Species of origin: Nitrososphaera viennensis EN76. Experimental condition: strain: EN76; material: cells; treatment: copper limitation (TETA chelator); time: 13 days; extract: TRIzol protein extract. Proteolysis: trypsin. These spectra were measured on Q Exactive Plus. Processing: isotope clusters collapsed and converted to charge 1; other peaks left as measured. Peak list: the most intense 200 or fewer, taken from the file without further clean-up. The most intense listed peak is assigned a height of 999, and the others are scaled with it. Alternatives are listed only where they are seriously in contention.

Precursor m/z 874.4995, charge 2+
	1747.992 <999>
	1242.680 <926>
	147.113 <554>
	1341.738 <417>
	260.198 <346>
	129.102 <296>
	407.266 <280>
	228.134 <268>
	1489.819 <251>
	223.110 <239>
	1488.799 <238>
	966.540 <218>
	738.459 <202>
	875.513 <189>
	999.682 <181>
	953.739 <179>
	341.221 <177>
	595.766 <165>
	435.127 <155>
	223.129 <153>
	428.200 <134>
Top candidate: (carb)-LAILRQPMFEVFIK, probable
Mods: carbamylation on the N-terminus
Elemental formula: C83H134N20O19S
Bonds covered: 8 of 13
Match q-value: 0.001
From protein: Uncharacterized protein (NVIE_005330, A0A060HDC1)
Residues: 186-199
Organism: Nitrososphaera viennensis
Neutral mass: 1746.984 Da
Ion assignments:
| m/z | ion |
|---|---|
| 147.113 | y1 |
| 260.198 | y2 |
| 407.266 | y3 |
| 228.134 | b2 |
| 341.221 | b3 |
| 738.459 | b6 |
| 966.540 | b8 |
| 1242.680 | b10 |
| 1341.738 | b11 |
| 1488.799 | b12 |
| 129.102 | a1 |
| 1747.992 | p |